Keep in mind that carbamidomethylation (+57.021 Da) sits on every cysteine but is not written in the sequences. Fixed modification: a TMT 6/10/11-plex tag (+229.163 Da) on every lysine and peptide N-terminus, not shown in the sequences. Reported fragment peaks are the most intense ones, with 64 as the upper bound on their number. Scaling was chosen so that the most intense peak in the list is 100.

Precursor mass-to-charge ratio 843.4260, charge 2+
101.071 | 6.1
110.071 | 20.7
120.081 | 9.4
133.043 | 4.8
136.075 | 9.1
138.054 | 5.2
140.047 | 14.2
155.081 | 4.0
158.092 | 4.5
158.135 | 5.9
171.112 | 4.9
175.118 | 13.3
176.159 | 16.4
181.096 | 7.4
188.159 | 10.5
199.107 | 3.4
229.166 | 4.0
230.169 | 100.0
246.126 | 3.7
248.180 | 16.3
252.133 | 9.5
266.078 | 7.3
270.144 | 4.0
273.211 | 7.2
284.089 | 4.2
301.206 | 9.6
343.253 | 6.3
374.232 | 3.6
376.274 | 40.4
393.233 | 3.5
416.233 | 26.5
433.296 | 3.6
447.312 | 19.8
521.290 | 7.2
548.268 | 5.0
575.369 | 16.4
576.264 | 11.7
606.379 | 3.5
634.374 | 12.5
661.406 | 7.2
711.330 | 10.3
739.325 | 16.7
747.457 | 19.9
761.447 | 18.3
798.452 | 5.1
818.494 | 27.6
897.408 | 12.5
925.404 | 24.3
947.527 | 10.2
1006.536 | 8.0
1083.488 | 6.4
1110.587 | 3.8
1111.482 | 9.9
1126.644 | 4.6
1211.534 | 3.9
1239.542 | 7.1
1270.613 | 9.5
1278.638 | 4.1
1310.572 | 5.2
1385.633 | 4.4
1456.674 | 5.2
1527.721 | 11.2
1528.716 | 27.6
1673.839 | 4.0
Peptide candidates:
#1 ADCYWWQAK: firm
Modified residues: only the fixed ones; Elemental formula: C73[13C]8H114N16[15N]2O19S; Calculated mass: 1684.8437 Da; Backbone bonds with an ion: 8 of 8; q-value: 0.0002; Species: Nematostella vectensis; Order not fixed by the main ion series: none
Peak annotations:
mz,ion
101.071,imm Q
133.043,imm C(cam)
136.075,imm Y
230.169,tag ion
273.211,a1+
301.206,b1+
376.274,y1+
416.233,b2+
447.312,y2+
548.268,a3+
575.369,y3+
576.264,b3+
711.330,a4+
739.325,b4+
761.447,y4+
897.408,a5+
925.404,b5+
947.527,y5+
1083.488,a6+
1110.587,y6+
1111.482,b6+
1239.542,b7+
1270.613,y7+
1310.572,b8+
1385.633,y8+

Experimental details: Sampled organism(s): Nematostella vectensis. Cleaved with trypsin. What were the spectra measured on? Q Exactive.